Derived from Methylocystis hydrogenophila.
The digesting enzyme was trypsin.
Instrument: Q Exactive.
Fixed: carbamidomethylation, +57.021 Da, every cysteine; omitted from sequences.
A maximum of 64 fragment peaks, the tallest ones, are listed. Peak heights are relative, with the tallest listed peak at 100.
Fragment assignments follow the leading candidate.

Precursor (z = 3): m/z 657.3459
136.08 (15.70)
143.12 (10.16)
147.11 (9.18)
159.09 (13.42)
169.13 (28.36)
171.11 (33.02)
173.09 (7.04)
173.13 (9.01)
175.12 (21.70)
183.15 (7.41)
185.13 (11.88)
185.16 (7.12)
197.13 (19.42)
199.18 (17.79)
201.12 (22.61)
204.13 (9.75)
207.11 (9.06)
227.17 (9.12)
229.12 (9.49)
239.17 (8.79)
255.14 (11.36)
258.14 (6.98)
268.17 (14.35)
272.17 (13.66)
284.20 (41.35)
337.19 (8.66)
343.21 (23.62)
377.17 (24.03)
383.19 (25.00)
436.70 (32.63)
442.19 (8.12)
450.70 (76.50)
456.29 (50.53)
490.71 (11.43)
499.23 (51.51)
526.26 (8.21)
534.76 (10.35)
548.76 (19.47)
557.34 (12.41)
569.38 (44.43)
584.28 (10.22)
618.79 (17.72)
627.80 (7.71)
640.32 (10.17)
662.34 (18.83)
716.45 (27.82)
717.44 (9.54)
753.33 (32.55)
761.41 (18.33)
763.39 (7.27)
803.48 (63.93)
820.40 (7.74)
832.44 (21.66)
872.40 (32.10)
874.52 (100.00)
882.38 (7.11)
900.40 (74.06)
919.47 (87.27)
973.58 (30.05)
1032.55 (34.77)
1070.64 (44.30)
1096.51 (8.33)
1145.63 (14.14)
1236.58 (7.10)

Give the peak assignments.
y8 (874.52) | b7^2+ (450.70) | b7 (900.40) | y7 (803.48) | b8^2+ (499.23) | y4 (456.29) | y5 (569.38) | y10 (1070.64) | internal-VA (171.11) | b6 (753.33) | a7 (872.40) | y9 (973.58) | internal-PV-CO (169.13) | y6 (716.45) | b6^2+ (377.17) | y3 (343.21) | y1 (175.12) | b9^2+ (548.76) | internal-PV (197.13) | internal-LI-CO (199.18) | b11-H2O^2+ (618.79) | internal-PVA (268.17) | y2 (272.17) | internal-IA (185.13) | b8-NH3^2+ (490.71) | y2-NH3 (255.14) | b10^2+ (584.28) | internal-VA-CO (143.12) | internal-LI (227.17) | b9 (1096.51) | b7-NH3^2+ (442.19) | b11^2+ (627.80) | b7-H2O (882.38) | b11-H2O (1236.58) | internal-VAS (258.14)

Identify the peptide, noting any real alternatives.
THRDENFPVASFLIAPR
Estimated probability: 99%

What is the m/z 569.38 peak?
The m/z 569.38 peak is y5, meaning the last 5 residues (LIAPR), charge 1+.

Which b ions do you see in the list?
b6, b7, b8, b9, b10 and b11.

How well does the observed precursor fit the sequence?
m/z calculated: 657.3463. Resulting error: -0.6 ppm.

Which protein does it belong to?
Squalene synthase HpnC (hpnC, A0A3G8M0D5, Methylocystis rosea), residues 11 to 27.